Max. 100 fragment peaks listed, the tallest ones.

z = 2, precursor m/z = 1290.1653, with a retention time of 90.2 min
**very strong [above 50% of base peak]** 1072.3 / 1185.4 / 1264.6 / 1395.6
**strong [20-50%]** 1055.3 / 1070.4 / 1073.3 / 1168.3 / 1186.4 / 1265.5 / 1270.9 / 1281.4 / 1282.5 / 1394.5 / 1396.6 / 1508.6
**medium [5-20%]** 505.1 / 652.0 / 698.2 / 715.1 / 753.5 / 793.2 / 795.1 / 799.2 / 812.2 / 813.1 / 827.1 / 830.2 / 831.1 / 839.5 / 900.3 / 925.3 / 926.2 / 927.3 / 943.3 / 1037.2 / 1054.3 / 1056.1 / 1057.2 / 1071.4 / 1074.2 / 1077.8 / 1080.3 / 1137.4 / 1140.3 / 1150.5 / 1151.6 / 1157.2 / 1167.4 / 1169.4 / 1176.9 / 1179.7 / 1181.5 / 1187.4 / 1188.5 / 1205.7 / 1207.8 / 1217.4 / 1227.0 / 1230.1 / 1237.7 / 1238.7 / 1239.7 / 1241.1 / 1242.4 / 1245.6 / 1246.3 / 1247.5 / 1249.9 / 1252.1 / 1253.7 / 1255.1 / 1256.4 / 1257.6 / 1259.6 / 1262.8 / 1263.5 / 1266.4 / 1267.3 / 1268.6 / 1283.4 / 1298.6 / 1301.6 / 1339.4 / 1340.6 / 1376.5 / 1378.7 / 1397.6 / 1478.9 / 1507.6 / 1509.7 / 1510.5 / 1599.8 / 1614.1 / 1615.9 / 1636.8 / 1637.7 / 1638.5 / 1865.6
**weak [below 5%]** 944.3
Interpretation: (cam)-GIETGAEDLEILPNGLTFFSTGLK (55%) or GIETGAE(cam)DLEILPNGLTFFSTGLK (5%) or something else (40%)
Same sequence; the site is what is uncertain.
Observed mass: 2578.316 Da
Assignments, taking the likeliest candidate: 505.1 (y5) | 652.0 (y6) | 799.2 (y7) | 900.3 (y8) | 1070.4 (y10) | 1394.5 (y13) | 1507.6 (y14) | 1636.8 (y15) | 715.1 (b7) | 830.2 (b8) | 943.3 (b9) | 1072.3 (b10) | 1185.4 (b11) | 1298.6 (b12) | 1395.6 (b13) | 1263.5 (y12-H2O) | 1376.5 (y13-H2O) | 812.2 (b8-H2O) | 925.3 (b9-H2O) | 1054.3 (b10-H2O) | 1055.3 (b10-NH3) | 1167.4 (y11-NH3 or b11-H2O) | 831.1 (b8 isotope) | 944.3 (b9 isotope) | 1056.1 (b10-NH3 isotope) | 1071.4 (y10 isotope) | 1073.3 (b10 isotope) | 1186.4 (b11 isotope) | 1396.6 (b13 isotope) | 1637.7 (y15 isotope)

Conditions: Recorded for this sample: material: liver. Proteins were proteolysed with trypsin. MS/MS fragmentation: CID. The fragment scans are low resolution (about ±0.5 m/z).